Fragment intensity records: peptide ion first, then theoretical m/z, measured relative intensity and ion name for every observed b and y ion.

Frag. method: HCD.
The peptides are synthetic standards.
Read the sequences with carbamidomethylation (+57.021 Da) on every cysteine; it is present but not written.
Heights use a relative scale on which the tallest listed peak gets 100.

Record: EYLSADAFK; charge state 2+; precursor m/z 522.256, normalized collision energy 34
147.113 (Intensität 12) [y1]
293.113 (Intensität 14) [b2]
294.181 (Intensität 26) [y2]
365.218 (Intensität 19) [y3]
376.203 (Intensität 1) [y7(2+)]
480.245 (Intensität 16) [y4]
551.282 (Intensität 28) [y5]
638.314 (Intensität 100) [y6]
751.398 (Intensität 41) [y7]
914.462 (Intensität 2) [y8]

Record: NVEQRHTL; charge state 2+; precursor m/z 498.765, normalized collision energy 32
214.119 (Intensität 20) [b2]
233.150 (Intensität 11) [y2]
343.161 (Intensität 5) [b3]
382.694 (Intensität 6) [b6(2+)]
392.209 (Intensität 8) [y6(2+)]
433.217 (Intensität 14) [b7(2+)]
441.743 (Intensität 15) [y7(2+)]
627.321 (Intensität 10) [b5]
654.368 (Intensität 30) [y5]
764.380 (Intensität 9) [b6]
783.411 (Intensität 100) [y6]

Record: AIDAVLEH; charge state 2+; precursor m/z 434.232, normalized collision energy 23
156.077 (Intensität 8) [y1]
185.128 (Intensität 40) [b2]
285.119 (Intensität 6) [y2]
300.155 (Intensität 13) [b3]
371.193 (Intensität 6) [b4]
398.203 (Intensität 12) [y3]
398.714 (Intensität 5) [y7(2+)]
470.261 (Intensität 2) [b5]
497.272 (Intensität 11) [y4]
568.309 (Intensität 14) [y5]
683.336 (Intensität 100) [y6]